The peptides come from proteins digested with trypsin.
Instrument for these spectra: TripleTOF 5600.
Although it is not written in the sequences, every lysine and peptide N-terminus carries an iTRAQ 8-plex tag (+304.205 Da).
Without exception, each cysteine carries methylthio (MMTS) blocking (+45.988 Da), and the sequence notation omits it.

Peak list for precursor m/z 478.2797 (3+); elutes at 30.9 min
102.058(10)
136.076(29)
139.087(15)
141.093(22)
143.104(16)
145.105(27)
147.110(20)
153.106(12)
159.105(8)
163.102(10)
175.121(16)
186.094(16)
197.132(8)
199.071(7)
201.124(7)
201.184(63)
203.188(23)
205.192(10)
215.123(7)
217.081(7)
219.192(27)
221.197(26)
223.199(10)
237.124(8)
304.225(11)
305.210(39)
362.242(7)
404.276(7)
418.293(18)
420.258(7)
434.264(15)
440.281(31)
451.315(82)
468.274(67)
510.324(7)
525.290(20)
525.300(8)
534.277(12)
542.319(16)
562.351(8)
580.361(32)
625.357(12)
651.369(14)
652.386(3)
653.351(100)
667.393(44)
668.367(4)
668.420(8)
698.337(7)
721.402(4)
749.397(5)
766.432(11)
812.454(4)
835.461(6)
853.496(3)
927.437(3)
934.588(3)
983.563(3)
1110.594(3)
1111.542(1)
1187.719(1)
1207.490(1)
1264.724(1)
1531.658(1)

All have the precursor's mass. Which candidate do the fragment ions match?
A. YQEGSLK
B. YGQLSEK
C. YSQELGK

YGQLSEK, option B. b and y ions matched to peaks: 2 for A, 7 for B and 2 for C.

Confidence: 0.99
Ion assignments: 136.076: Imm-Y | 199.071: internal-SE-H2O | 201.124: internal-LS | 217.081: internal-SE | 305.210: cleaved tag | 440.281: a1 | 451.315: y1 | 468.274: b1 | 525.300: b2 | 562.351: y2-H2O | 580.361: y2 | 625.357: a3 | 653.351: b3 | 667.393: y3 | 766.432: b4 | 835.461: b5-H2O